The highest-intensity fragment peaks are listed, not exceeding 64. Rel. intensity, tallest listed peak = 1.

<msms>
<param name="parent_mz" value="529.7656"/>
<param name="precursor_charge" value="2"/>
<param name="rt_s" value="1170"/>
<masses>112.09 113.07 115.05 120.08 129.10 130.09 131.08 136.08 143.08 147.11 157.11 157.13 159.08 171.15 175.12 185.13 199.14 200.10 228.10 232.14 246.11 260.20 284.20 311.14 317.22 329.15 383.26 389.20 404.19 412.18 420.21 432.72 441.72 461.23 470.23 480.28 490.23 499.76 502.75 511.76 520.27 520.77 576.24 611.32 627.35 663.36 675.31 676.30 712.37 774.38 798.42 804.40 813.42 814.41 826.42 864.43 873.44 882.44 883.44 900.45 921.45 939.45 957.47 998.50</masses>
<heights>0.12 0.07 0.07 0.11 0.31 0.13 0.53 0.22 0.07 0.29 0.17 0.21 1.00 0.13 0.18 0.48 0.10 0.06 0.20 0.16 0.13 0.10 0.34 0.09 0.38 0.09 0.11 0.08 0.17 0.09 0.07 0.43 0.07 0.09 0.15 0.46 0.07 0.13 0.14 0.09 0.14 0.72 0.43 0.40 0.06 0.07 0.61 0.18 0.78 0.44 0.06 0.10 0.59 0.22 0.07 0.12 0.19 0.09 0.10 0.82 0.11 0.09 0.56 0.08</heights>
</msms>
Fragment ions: 147.11 (y1), 260.20 (y2), 317.22 (y3), 480.28 (y4), 611.32 (y5), 712.37 (y6), 813.42 (y7), 900.45 (y8), 957.47 (y9), 159.08 (b2), 246.11 (b3), 129.10 (y1-18), 130.09 (y1-17), 882.44 (y8-18), 441.72 (y8-18^2), 470.23 (y9-18^2), 228.10 (b3-18), 329.15 (b4-18), 131.08 (a2), 136.08 (imm Y)
Potential peptides:
1. TGSTTMYGLK	0.99
Formula: C45H75N11O16S; Calculated monoisotopic mass: 1057.5114 Da; Explained intensity: 49%; Bond coverage: 9 of 9; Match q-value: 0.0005; Observed mass: 1057.517 Da

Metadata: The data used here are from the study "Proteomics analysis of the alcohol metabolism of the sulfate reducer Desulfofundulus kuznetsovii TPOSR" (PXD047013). Organism(s): Desulfofundulus sp. TPOSR. Experimental condition: strain: TPOSR (DSM 110707); genome: GCF_011393055.1; material: cells; treatment: lactate (20 mM) as electron donor; time: mid-exponential phase. The proteins were cleaved with trypsin. MS2 spectra: HCD, acquired on Orbitrap Exploris 480.